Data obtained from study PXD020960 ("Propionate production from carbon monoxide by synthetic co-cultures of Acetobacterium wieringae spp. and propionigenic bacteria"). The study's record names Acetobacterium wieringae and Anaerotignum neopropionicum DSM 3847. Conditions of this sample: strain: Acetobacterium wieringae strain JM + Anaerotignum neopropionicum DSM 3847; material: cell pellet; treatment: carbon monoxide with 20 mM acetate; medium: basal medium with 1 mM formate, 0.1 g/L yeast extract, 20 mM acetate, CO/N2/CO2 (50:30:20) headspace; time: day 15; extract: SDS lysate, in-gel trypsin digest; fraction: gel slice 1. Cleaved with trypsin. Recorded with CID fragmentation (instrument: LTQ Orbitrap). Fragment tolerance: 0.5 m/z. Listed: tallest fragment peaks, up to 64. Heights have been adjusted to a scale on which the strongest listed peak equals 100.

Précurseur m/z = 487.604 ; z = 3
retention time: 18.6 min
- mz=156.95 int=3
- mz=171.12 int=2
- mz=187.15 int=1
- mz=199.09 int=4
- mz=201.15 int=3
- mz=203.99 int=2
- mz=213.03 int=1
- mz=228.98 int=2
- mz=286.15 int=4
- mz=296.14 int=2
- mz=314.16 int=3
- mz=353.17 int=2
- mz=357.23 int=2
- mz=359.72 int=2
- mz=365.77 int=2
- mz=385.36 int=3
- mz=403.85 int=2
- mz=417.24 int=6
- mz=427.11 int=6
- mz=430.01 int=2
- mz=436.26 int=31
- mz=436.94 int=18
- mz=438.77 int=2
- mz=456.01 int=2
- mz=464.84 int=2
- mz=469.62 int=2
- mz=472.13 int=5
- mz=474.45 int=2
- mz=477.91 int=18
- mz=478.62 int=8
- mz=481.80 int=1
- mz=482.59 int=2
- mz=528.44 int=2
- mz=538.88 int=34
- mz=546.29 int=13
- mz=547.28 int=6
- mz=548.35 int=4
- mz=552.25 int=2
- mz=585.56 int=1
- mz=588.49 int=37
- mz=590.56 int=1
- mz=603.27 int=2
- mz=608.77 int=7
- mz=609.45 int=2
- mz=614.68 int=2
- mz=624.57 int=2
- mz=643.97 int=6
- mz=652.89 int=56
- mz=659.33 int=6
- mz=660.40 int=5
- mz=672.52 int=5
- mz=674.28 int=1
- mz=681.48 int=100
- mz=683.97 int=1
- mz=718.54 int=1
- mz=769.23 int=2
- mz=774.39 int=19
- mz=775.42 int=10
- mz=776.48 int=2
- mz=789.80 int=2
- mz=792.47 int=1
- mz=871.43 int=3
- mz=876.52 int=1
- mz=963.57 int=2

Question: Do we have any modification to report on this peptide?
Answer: Modifications to report: none.

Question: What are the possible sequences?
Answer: VGEVISSAAVEGSKK - 99%

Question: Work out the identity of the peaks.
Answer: 286.15 (b3), 385.36 (b4), 538.88 (y11(2+)), 588.49 (y12(2+)), 652.89 (y13(2+)), 672.52 (b7), 681.48 (y14(2+)), 963.57 (y10)

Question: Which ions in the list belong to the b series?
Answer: b3, b4 and b7.

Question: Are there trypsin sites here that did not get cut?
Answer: Total missed: 1 (after K14).